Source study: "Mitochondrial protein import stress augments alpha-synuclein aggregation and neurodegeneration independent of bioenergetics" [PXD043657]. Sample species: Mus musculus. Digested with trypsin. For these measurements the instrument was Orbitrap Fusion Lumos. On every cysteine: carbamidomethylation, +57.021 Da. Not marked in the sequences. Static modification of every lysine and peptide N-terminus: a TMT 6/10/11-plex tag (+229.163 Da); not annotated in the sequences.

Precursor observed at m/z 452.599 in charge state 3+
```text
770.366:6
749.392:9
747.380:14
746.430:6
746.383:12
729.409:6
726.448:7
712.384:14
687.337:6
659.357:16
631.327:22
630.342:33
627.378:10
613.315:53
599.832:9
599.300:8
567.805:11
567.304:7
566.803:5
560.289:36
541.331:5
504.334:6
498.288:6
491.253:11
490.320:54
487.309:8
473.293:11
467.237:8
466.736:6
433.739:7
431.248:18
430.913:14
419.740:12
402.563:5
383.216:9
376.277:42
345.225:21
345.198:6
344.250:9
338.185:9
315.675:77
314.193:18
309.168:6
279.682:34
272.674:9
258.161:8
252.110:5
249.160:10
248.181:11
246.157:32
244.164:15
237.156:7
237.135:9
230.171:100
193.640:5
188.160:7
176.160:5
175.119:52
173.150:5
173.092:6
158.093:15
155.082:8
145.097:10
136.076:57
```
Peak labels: 193.640 (b1²⁺), 230.171 (tag ion), 258.161 (b2²⁺), 314.193 (y3²⁺), 315.675 (b3²⁺), 376.277 (y1), 433.739 (b5²⁺), 473.293 (y2-NH3), 490.320 (y2), 498.288 (b2-NH3), 613.315 (b3-NH3), 627.378 (y3), 630.342 (b3), 712.384 (b4-NH3), 726.448 (y4), 729.409 (b4)
Possible sequences:
#1 REDVHNK | very strong
Modifications: only the fixed ones
Molecular formula: C52[13C]8H100N16[15N]2O17
Calculated mass: 1354.7723 Da
Matched intensity: 42%
Protein: Glycine receptor subunit alpha-1 (Glra1, Q64018)
Protein positions: 451-457
Protein's organism: Mus musculus
Neutral mass: 1354.775 Da
Stretches of unproven order: none